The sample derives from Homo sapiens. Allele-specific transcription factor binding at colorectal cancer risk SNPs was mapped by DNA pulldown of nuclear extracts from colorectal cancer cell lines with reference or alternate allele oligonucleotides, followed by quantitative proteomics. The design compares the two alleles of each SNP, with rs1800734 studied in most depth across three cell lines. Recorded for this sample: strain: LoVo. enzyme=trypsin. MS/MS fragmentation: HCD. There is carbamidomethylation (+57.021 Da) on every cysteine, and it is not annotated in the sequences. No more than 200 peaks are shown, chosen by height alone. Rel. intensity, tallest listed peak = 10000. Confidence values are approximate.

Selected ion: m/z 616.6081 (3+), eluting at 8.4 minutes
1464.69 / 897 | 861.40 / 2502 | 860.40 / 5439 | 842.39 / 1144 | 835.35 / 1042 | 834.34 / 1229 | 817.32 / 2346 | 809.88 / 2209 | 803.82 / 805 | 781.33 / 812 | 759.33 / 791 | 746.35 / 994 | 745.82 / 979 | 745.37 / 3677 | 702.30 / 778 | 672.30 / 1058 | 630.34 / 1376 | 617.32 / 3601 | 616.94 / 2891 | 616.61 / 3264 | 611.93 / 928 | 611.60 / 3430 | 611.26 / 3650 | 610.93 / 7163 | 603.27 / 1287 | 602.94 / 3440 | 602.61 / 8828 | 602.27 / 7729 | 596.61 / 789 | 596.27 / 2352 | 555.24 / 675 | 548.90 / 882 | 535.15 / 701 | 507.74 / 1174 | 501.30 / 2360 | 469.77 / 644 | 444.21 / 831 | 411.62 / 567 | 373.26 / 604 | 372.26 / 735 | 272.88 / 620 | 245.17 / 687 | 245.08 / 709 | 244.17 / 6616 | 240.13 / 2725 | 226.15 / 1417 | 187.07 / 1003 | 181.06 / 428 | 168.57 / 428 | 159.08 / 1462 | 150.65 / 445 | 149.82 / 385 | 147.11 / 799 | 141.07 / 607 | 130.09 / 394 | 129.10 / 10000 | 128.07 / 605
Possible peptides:
- [+43.0058]-GEKEEEDKDDEEKPK 0.85
- GEKEEEDK[+43.0058]DDEEKPK 0.15
Too few site-determining ions to place the modification firmly.
Formula: C74H118N20O35
Share of listed intensity explained: 55%
Backbone bonds with an ion: 9 of 14
Residues whose order the peaks leave open: G1-E2, E4-K8
What each peak is under the best match: [(129.10, "y1-H2O"), (130.09, "y1-NH3"), (147.11, "y1"), (226.15, "y2-H2O"), (244.17, "y2"), (245.08, "int. ED"), (245.17, "y2 isotope"), (372.26, "y3"), (501.30, "y4"), (610.93, "precursor-NH3 3+"), (611.26, "precursor-NH3 3+ isotope"), (611.60, "precursor-NH3 3+ 2nd isotope"), (611.93, "precursor-NH3 3+ 3rd isotope"), (616.61, "precursor 3+"), (616.94, "precursor 3+ isotope"), (630.34, "y5"), (672.30, "y11-H2O 2+"), (745.37, "y6"), (745.82, "y12 2+"), (809.88, "y13 2+"), (842.39, "y7-H2O"), (860.40, "y7"), (861.40, "y7 isotope")]